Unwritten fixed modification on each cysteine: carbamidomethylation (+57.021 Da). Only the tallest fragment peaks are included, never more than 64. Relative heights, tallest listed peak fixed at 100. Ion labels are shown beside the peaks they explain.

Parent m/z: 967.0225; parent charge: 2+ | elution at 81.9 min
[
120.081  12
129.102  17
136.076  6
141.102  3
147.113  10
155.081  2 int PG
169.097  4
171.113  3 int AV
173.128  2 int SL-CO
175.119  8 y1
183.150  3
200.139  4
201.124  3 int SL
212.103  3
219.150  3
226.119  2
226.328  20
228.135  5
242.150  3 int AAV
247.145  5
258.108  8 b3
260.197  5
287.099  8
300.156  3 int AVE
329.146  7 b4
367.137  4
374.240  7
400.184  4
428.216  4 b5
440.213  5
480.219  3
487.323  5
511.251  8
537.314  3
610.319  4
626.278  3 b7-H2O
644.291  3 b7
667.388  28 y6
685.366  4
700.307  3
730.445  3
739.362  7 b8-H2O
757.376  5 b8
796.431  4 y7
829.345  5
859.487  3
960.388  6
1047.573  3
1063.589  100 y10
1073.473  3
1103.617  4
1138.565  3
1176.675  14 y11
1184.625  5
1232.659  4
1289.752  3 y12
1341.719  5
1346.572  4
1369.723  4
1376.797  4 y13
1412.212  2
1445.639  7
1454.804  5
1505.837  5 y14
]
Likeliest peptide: ADAAVESLIPGLEPPVAQR, 99%
Mods: none
Elemental formula: C85H141N23O28
Theoretical neutral mass: 1932.0316 Da
Precursor mass error: -0.6 ppm
Explained intensity: 49%
Bonds covered: 10 of 18
From protein: AP2-associated protein kinase 1 (Aak1, P0C1X8)
Residues: 826-844
Taxon: Rattus norvegicus
Neutral mass: 1932.030 Da
Order not shown by the fragments: A1-A3, P10-L12, P14-Q18

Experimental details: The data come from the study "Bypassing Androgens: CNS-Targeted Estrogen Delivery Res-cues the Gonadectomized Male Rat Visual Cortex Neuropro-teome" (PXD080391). Origin (species): Rattus norvegicus. Visual cortex homogenized in 8 M urea, reduced, alkylated, trypsin digested, C18 cleanup; nanoLC on PepMap Neo C18 with Orbitrap Exploris 480, positive mode, DDA (90 min gradient) and DIA (60 min, variable 8 m/z windows). Sample conditions: strain: Brown Norway; material: visual cortex; treatment: orchiectomy. Proteolysis was carried out with trypsin. The instrument in this experiment was Orbitrap Exploris 480.